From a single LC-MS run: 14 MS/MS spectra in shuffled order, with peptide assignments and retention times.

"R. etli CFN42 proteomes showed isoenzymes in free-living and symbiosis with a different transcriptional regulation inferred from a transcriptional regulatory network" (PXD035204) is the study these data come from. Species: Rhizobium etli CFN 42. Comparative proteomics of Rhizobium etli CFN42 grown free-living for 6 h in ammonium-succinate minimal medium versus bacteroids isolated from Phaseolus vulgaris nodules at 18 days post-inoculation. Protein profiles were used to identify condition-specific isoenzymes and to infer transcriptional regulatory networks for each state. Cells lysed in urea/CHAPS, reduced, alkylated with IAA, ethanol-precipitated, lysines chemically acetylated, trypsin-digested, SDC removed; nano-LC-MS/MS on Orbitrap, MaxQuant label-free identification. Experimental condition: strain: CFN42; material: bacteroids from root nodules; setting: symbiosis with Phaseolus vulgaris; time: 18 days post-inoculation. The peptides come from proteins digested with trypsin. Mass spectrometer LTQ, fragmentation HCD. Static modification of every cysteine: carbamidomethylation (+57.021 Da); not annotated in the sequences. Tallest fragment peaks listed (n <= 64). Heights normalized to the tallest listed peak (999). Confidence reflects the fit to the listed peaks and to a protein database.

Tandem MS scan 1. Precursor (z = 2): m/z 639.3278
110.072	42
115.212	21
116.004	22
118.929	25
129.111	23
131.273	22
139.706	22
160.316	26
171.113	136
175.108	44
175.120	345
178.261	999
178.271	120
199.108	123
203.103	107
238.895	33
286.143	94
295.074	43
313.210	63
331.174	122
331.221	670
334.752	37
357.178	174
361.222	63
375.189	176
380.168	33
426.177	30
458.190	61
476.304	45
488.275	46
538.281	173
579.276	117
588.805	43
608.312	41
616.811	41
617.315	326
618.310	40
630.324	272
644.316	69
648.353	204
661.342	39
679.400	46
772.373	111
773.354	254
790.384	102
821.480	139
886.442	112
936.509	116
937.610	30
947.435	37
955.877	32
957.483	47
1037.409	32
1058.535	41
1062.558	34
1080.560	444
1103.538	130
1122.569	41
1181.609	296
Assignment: TTTAIEASGDRR
ID confidence: 0.99
Ions assigned: 175.108 -> a2; 175.120 -> y1; 203.103 -> b2; 286.143 -> b3-18; 313.210 -> y2-18; 331.174 -> y6^2; 331.221 -> y2; 357.178 -> b4-18; 375.189 -> b4; 488.275 -> b5; 538.281 -> y10^2; 588.805 -> y11^2; 617.315 -> b6; 630.324 -> prec-18^2; 644.316 -> y6-17; 661.342 -> y6; 772.373 -> y7-18; 773.354 -> y7-17; 790.384 -> y7; 886.442 -> y8-17; 947.435 -> b10; 957.483 -> y9-17; 1058.535 -> y10-17; 1103.538 -> b11
Elution time: 29.9 minutes

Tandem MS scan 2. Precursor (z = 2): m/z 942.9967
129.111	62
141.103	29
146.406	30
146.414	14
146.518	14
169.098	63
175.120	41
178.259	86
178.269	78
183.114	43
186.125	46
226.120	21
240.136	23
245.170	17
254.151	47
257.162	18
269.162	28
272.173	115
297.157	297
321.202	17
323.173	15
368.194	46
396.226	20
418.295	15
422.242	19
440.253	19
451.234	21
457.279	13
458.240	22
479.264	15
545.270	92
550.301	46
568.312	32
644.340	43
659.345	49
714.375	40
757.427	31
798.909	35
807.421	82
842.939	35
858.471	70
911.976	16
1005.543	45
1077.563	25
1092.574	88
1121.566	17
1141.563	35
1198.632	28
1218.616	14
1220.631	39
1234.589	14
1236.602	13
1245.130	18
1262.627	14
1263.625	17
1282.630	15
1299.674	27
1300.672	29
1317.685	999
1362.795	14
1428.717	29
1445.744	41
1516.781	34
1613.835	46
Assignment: VTAPAQPQSFTLVSGEPR
ID confidence: 0.99
Ions assigned: 141.103 -> internal AP-28; 169.098 -> internal AP; 175.120 -> y1; 183.114 -> b2-18; 226.120 -> internal QP; 240.136 -> internal APA; 254.151 -> b3-18; 272.173 -> y2; 297.157 -> internal PAQ; 368.194 -> internal APAQ; 422.242 -> b5-18; 440.253 -> b5; 458.240 -> y4; 545.270 -> y5; 550.301 -> b6-18; 568.312 -> b6; 644.340 -> y6; 659.345 -> y12^2; 714.375 -> y13-18^2; 757.427 -> y7; 798.909 -> y15-17^2; 807.421 -> y15^2; 842.939 -> y16^2; 858.471 -> y8; 1005.543 -> y9; 1092.574 -> y10; 1220.631 -> y11; 1299.674 -> y12-18; 1300.672 -> y12-18 13C; 1317.685 -> y12; 1428.717 -> y13-17; 1445.744 -> y13; 1516.781 -> y14; 1613.835 -> b16
Elution time: 114.7 minutes

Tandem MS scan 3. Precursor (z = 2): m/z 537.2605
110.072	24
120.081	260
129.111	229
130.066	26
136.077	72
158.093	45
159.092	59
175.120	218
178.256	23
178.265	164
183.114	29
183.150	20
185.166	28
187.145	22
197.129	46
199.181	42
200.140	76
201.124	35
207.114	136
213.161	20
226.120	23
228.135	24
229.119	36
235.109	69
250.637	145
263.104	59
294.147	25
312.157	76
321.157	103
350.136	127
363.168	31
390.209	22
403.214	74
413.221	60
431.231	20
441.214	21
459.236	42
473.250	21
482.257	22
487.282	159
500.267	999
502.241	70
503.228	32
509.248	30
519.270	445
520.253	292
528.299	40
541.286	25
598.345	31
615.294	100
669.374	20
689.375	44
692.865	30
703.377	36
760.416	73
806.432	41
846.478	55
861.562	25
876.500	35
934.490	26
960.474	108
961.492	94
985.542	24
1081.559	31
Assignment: [Gln->pyro-Glu]-QLSFDPPMR
ID confidence: 0.99
Ions assigned: 120.081 -> immonium F; 158.093 -> y1-17; 175.120 -> y1; 197.129 -> a2; 207.114 -> b2-18; 250.637 -> y4^2; 294.147 -> b3-18; 312.157 -> b3; 350.136 -> internal SFD; 403.214 -> y3; 441.214 -> b4-18; 482.257 -> y4-18; 500.267 -> y4; 615.294 -> y5
Elution time: 151.7 minutes

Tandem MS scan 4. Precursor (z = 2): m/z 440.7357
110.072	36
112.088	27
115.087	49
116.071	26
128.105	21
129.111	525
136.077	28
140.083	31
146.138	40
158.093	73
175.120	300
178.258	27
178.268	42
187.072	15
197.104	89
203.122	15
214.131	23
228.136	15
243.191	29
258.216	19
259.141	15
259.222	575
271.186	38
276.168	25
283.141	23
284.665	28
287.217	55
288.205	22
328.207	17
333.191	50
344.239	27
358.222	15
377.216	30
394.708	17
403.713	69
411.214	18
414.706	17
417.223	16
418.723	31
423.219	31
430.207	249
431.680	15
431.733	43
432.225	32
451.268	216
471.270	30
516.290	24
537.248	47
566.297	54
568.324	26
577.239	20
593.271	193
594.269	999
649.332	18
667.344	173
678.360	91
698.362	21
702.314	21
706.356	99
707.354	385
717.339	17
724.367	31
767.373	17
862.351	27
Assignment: GRTDYLR
ID confidence: 0.99
Ions assigned: 112.088 -> immonium R-17; 136.077 -> immonium Y; 158.093 -> y1-17; 175.120 -> y1; 197.104 -> b2-17; 214.131 -> b2; 288.205 -> y2; 403.713 -> y6-17^2; 430.207 -> b4; 431.733 -> prec-18^2; 432.225 -> prec-17^2; 451.268 -> y3; 566.297 -> y4; 593.271 -> b5; 649.332 -> y5-18; 667.344 -> y5; 678.360 -> a6; 706.356 -> b6
Elution time: 32.5 minutes

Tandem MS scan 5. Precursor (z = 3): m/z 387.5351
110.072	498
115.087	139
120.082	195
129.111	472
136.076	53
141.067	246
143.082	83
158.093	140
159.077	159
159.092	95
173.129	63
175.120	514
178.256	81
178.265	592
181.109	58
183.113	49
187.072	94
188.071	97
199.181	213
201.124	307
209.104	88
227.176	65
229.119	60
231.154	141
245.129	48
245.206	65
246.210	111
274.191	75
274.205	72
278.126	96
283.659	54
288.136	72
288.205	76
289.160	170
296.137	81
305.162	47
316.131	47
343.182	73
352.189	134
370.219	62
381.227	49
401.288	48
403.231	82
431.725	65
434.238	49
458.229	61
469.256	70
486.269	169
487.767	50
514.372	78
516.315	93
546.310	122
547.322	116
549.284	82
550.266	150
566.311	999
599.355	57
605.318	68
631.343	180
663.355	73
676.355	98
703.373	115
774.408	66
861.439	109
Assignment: ADLSAHPFFR
ID confidence: 0.99
Ions assigned: 110.072 -> immonium H; 120.082 -> immonium F; 158.093 -> y1-17; 159.077 -> a2; 175.120 -> y1; 187.072 -> b2; 278.126 -> internal SAH-18; 283.659 -> y4^2; 296.137 -> internal SAH; 305.162 -> y2-17; 352.189 -> y5^2; 458.229 -> b5; 469.256 -> y3; 487.767 -> y8^2; 549.284 -> y4-17; 566.311 -> y4; 703.373 -> y5; 774.408 -> y6; 861.439 -> y7
Elution time: 84.2 minutes

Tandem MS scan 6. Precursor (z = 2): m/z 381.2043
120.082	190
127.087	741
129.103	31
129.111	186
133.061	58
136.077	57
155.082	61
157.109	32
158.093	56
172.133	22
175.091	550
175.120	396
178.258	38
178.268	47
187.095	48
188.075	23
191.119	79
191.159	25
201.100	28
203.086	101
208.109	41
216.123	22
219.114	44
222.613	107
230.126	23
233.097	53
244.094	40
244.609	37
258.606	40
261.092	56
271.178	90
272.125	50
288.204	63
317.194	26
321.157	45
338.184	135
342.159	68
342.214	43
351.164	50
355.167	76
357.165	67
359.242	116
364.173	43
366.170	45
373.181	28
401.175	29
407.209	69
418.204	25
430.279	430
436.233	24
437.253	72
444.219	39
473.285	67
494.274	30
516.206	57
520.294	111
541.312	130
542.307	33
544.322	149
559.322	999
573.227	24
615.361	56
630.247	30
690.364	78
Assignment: AMEAALR
ID confidence: 0.99
Ions assigned: 157.109 -> y1-18; 158.093 -> y1-17; 175.091 -> a2; 175.120 -> y1; 203.086 -> b2; 233.097 -> internal ME-28; 261.092 -> internal ME; 271.178 -> y2-17; 272.125 -> internal EAA; 288.204 -> y2; 342.214 -> y3-17; 359.242 -> y3; 430.279 -> y4; 541.312 -> y5-18; 559.322 -> y5; 690.364 -> y6
Elution time: 41.9 minutes

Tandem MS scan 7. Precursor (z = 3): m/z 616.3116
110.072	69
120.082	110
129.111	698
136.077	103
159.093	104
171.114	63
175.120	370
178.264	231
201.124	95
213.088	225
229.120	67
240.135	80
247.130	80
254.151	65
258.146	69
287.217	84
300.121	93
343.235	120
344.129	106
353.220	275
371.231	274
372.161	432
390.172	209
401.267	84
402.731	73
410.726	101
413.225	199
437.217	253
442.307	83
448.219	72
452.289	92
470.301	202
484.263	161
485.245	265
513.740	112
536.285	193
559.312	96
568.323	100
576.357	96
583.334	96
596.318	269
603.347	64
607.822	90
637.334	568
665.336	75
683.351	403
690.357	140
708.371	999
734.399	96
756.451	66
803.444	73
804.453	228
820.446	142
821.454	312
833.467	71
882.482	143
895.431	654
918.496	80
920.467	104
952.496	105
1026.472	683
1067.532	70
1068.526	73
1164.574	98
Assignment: DRGPGISPDMIATVFDR
ID confidence: 0.99
Ions assigned: 120.082 -> immonium F; 171.114 -> internal GI; 175.120 -> y1; 201.124 -> internal IS; 213.088 -> internal PD; 240.135 -> internal GIS-18; 258.146 -> internal GIS; 300.121 -> internal SPD; 344.129 -> internal PDM; 437.217 -> y3; 448.219 -> b9^2; 513.740 -> b10^2; 536.285 -> y4; 568.323 -> a6; 596.318 -> b6; 637.334 -> y5; 665.336 -> b7-18; 683.351 -> b7; 690.357 -> y6-18; 708.371 -> y6; 803.444 -> y7-18; 821.454 -> y7; 895.431 -> b9; 952.496 -> y8; 1026.472 -> b10; 1067.532 -> y9; 1068.526 -> y9 13C; 1164.574 -> y10
Elution time: 158.5 minutes

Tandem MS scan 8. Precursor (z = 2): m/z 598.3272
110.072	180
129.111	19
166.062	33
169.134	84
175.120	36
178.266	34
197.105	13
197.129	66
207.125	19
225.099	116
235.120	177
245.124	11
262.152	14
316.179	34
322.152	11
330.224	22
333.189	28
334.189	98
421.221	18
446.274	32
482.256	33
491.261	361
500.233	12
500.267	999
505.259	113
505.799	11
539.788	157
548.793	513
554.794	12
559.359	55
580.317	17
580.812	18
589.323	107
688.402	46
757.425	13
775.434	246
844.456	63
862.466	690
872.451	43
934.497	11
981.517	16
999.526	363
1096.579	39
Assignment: VPHSSELLASR
ID confidence: 0.99
Ions assigned: 110.072 -> immonium H; 169.134 -> a2; 175.120 -> y1; 197.105 -> internal HS-28; 197.129 -> b2; 207.125 -> internal PH-28; 225.099 -> internal HS; 235.120 -> internal PH; 245.124 -> y2-17; 262.152 -> y2; 316.179 -> b3-18; 322.152 -> internal PHS; 333.189 -> y3; 334.189 -> b3; 421.221 -> b4; 446.274 -> y4; 491.261 -> y9-18^2; 500.267 -> y9^2; 539.788 -> y10-18^2; 548.793 -> y10^2; 559.359 -> y5; 589.323 -> prec-18^2; 688.402 -> y6; 757.425 -> y7-18; 775.434 -> y7; 844.456 -> y8-18; 862.466 -> y8; 934.497 -> b9; 981.517 -> y9-18; 999.526 -> y9; 1096.579 -> y10
Elution time: 47.7 minutes

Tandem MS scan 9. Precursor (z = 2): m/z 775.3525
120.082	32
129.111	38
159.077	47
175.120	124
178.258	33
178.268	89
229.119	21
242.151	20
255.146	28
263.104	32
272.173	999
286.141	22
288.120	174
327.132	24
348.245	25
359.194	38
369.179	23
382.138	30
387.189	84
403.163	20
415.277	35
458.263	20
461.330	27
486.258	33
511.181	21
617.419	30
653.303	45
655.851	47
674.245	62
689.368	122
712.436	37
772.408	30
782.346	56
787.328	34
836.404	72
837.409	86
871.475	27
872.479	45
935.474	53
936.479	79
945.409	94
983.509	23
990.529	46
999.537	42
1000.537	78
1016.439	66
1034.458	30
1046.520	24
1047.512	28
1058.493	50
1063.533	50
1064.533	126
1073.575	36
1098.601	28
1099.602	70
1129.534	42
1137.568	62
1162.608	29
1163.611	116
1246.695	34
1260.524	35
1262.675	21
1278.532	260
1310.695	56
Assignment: FDGTALYEHEDPR
ID confidence: 0.99
Ions assigned: 120.082 -> immonium F; 159.077 -> internal GT; 175.120 -> y1; 255.146 -> y2-17; 263.104 -> b2; 272.173 -> y2; 382.138 -> internal HED; 403.163 -> b4-18; 511.181 -> internal EHED; 653.303 -> y5; 782.346 -> y6; 945.409 -> y7; 1034.458 -> b9; 1058.493 -> y8; 1129.534 -> y9; 1260.524 -> b11-18; 1278.532 -> b11
Elution time: 79.1 minutes

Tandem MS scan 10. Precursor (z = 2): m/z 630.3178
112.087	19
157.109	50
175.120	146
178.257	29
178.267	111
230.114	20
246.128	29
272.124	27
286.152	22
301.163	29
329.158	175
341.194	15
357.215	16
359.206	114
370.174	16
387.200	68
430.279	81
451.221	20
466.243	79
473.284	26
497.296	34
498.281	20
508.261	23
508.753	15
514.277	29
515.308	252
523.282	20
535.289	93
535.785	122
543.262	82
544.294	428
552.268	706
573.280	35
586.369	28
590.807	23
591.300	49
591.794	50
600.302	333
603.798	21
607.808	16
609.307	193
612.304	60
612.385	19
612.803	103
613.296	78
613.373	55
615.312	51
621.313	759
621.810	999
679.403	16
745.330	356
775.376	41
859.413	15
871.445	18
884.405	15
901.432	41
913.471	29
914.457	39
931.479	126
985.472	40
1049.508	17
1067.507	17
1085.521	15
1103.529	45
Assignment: GDRPFGDRPSR
ID confidence: 0.99
Ions assigned: 112.087 -> immonium R-17; 157.109 -> y1-18; 175.120 -> y1; 301.163 -> a3; 329.158 -> b3; 341.194 -> y3-18; 359.206 -> y3; 451.221 -> b8^2; 466.243 -> y8^2; 497.296 -> y4-18; 498.281 -> y4-17; 515.308 -> y4; 535.289 -> y9-18^2; 535.785 -> y9-17^2; 543.262 -> b10^2; 544.294 -> y9^2; 573.280 -> b5; 621.313 -> prec-18^2; 621.810 -> prec-17^2; 745.330 -> b7; 884.405 -> b8-17; 901.432 -> b8; 913.471 -> y8-18; 914.457 -> y8-17; 931.479 -> y8; 1067.507 -> b10-18; 1085.521 -> b10
Elution time: 30.5 minutes

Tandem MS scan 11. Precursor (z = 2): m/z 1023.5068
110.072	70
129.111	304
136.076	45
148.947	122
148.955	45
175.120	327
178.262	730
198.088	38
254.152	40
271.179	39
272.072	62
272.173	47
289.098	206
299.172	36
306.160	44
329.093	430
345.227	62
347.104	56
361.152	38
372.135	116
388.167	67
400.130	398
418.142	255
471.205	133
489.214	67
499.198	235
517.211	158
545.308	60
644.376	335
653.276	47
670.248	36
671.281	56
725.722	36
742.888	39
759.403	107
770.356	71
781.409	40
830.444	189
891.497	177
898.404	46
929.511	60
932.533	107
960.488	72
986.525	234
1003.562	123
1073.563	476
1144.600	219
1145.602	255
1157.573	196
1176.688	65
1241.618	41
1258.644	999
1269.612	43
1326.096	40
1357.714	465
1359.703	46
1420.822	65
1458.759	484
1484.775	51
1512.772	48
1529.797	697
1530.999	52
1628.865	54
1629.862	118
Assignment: ECGAVATVNASGVADVAEAVR
ID confidence: 0.99
Ions assigned: 175.120 -> y1; 272.072 -> b2-18; 289.098 -> internal CGA; 299.172 -> internal GAVA; 329.093 -> b3-18; 345.227 -> y3; 347.104 -> b3; 388.167 -> internal CGAV; 400.130 -> b4-18; 418.142 -> b4; 489.214 -> a5; 499.198 -> b5-18; 517.211 -> b5; 545.308 -> y5; 644.376 -> y6; 671.281 -> b7-18; 759.403 -> y7; 770.356 -> b8-18; 830.444 -> y8; 929.511 -> y9; 986.525 -> y10; 1073.563 -> y11; 1144.600 -> y12; 1145.602 -> y12 13C; 1241.618 -> y13-17; 1258.644 -> y13; 1357.714 -> y14; 1458.759 -> y15; 1512.772 -> y16-17; 1529.797 -> y16; 1628.865 -> y17
Elution time: 129.5 minutes

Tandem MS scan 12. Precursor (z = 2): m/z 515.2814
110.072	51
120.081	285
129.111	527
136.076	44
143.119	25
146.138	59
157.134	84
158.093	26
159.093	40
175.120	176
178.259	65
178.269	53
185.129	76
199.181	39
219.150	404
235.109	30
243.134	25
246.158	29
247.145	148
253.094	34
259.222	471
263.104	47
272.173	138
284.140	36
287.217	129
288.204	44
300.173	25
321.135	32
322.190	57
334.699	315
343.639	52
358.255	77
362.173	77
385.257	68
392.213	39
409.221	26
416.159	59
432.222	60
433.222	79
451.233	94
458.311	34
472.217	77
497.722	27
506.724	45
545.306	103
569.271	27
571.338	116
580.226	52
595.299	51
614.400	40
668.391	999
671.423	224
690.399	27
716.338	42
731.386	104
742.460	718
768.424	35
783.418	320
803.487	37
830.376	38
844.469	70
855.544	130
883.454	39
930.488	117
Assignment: VFDPWLPR
ID confidence: 0.99
Ions assigned: 120.081 -> immonium F; 158.093 -> y1-17; 159.093 -> immonium W; 175.120 -> y1; 219.150 -> a2; 235.109 -> internal FD-28; 247.145 -> b2; 263.104 -> internal FD; 272.173 -> y2; 284.140 -> internal PW; 300.173 -> internal WL; 334.699 -> y5^2; 362.173 -> b3; 385.257 -> y3; 392.213 -> y6^2; 571.338 -> y4; 668.391 -> y5; 783.418 -> y6; 930.488 -> y7
Elution time: 130.4 minutes

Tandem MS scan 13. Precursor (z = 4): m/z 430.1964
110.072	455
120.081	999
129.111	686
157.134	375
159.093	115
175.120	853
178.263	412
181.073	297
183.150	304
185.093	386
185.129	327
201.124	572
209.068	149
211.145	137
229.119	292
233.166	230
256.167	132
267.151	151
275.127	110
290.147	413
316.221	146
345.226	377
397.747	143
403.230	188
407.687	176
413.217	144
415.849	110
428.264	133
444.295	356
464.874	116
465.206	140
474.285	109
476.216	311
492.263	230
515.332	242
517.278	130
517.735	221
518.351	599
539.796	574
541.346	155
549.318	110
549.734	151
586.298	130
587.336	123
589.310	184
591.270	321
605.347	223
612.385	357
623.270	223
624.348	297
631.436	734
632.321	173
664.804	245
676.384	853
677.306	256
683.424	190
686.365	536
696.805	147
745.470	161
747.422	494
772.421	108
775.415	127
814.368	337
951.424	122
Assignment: DPIFFM[Oxidation]HHCNIDR
ID confidence: 0.99
Ions assigned: 110.072 -> immonium H; 120.081 -> immonium F; 175.120 -> y1; 185.093 -> a2; 290.147 -> y2; 403.230 -> y3; 407.687 -> y6^2; 415.849 -> y9^3; 464.874 -> y10^3; 465.206 -> y10^3 13C; 476.216 -> y7^2; 517.278 -> y4; 517.735 -> y8-64^2; 549.734 -> y8^2; 591.270 -> y9-64^2; 623.270 -> y9^2; 664.804 -> y10-64^2; 677.306 -> y5; 696.805 -> y10^2; 814.368 -> y6; 951.424 -> y7
Elution time: 90.1 minutes

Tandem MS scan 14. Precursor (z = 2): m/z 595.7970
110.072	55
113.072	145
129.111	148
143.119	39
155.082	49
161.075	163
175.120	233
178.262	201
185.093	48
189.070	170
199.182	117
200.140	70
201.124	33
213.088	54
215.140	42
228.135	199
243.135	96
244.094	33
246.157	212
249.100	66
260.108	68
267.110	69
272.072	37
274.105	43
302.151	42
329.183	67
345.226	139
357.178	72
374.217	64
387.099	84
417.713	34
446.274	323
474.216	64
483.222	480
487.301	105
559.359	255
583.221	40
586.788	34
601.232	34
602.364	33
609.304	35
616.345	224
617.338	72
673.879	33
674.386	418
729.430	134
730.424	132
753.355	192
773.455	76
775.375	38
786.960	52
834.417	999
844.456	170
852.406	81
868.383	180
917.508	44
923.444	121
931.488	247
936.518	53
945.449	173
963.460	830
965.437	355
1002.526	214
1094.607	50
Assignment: GGIECDLTVAR
ID confidence: 0.99
Ions assigned: 175.120 -> y1; 200.140 -> a3; 201.124 -> internal TV; 215.140 -> internal LT; 228.135 -> b3; 243.135 -> internal IE; 246.157 -> y2; 329.183 -> y6-17^2; 345.226 -> y3; 357.178 -> b4; 417.713 -> y7^2; 446.274 -> y4; 559.359 -> y5; 586.788 -> prec-18^2; 674.386 -> y6; 834.417 -> y7; 963.460 -> y8
Elution time: 85.0 minutes